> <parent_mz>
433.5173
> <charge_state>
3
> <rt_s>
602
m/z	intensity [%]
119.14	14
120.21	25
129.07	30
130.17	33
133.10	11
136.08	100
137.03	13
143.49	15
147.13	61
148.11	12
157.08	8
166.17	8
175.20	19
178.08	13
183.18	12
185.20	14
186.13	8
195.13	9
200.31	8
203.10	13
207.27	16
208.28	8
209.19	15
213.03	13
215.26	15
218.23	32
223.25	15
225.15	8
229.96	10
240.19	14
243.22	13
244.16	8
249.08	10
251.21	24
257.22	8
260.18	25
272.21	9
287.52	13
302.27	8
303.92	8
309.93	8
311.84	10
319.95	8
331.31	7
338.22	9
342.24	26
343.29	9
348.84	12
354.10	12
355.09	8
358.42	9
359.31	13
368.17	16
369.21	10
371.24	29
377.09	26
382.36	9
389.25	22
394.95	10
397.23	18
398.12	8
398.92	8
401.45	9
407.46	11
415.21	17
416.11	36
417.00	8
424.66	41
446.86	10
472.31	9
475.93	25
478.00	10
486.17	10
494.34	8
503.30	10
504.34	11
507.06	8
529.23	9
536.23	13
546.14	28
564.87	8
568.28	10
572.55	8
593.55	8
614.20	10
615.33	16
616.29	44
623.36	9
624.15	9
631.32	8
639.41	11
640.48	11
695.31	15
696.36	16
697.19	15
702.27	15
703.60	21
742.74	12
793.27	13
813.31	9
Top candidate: YGQHAC[+57.0215]FC[+57.0215]QK (prob. 0.98)
Elemental formula: C55H79N17O16S2
Bond coverage: 5 of 9
Taxon: Homo sapiens
Labelled peaks: 147.13 (y1 +K), 218.23 (y3 2+ +C[+57.0215]Q), 813.31 (y6 +AC[+57.0215]F), 407.46 (y6 2+), 475.93 (y7 2+ +H), 486.17 (b4), 359.31 (b6 2+ +AC[+57.0215]), 331.31 (b3-H2O), 120.21 (imm(F)), 136.08 (imm(Y))

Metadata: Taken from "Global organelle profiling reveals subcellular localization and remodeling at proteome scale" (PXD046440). The study's record names Homo sapiens and Human coronavirus OC43. Conditions of this sample: strain: HEK293; material: cells. The peptides result from digestion with trypsin. The peptide ions were fragmented by HCD; the mass spectrometer was Orbitrap Fusion Lumos. Fragments were measured at unit resolution, so match them within 0.5 m/z.